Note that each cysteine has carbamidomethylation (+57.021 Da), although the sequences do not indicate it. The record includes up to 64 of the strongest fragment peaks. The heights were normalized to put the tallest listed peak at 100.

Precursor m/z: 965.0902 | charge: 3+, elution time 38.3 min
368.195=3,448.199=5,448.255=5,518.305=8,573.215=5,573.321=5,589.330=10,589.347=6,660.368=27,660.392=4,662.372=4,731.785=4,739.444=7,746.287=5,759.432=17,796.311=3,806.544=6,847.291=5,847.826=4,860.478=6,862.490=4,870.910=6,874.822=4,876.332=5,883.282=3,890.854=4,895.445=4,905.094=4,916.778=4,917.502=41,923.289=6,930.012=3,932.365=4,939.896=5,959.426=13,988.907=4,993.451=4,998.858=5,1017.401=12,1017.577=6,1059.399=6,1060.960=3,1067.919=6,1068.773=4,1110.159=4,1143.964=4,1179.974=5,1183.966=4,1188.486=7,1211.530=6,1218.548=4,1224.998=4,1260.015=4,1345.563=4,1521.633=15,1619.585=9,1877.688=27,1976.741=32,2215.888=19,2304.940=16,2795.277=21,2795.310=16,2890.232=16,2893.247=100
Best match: AISVRGDS(ph)EEAS(ph)GAEEEVGTVAAAATAGK
Match probability: 55%
Other possibilities: AIS(ph)VRGDSEEAS(ph)GAEEEVGTVAAAATAGK (20%); AIS(ph)VRGDS(ph)EEASGAEEEVGTVAAAATAGK (10%)
Same sequence; the site is what is uncertain.
From protein: Sal-like protein 2 (SALL2, Q9Y467)
Protein positions: 795-823
Protein's organism: Homo sapiens
Observed mass: 2892.249 Da
Peak labels (best match):
368.195=3 "?",448.199=5 "?",448.255=5 "?",518.305=8 "?",573.215=5 "?",573.321=5 "y13^2",589.330=10 "y7",589.347=6 "?",660.368=27 "y8",660.392=4 "?",662.372=4 "?",731.785=4 "?",739.444=7 "?",746.287=5 "?",759.432=17 "y9",796.311=3 "?",806.544=6 "?",847.291=5 "?",847.826=4 "?",860.478=6 "y10",862.490=4 "?",870.910=6 "?",874.822=4 "b16^2",876.332=5 "?",883.282=3 "?",890.854=4 "?",895.445=4 "?",905.094=4 "?",916.778=4 "?",917.502=41 "y11",923.289=6 "?",930.012=3 "?",932.365=4 "?",939.896=5 "b18-H3PO4^2",959.426=13 "parent-NH3^3",988.907=4 "?",993.451=4 "?",998.858=5 "?",1017.401=12 "b19^2",1017.577=6 "?",1059.399=6 "b20-NH3^2",1060.960=3 "?",1067.919=6 "b20^2",1068.773=4 "?",1110.159=4 "?",1143.964=4 "b22-H2O^2",1179.974=5 "b23-NH3^2",1183.966=4 "y24^2",1188.486=7 "b23^2",1211.530=6 "?",1218.548=4 "?",1224.998=4 "?",1260.015=4 "?",1345.563=4 "b27^2",1521.633=15 "b15-H3PO4",1619.585=9 "b15",1877.688=27 "b17",1976.741=32 "b18",2215.888=19 "b21-H2O",2304.940=16 "b22",2795.277=21 "?",2795.310=16 "?",2890.232=16 "?",2893.247=100 "parent"

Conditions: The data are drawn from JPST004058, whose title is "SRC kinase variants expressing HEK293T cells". The sample originates from Homo sapiens. Conditions of this sample: strain: HEK293T; material: cell lysate; extract: TiO2 phosphopeptide enrichment; genotype: GFP only (control). The sample was digested using trypsin.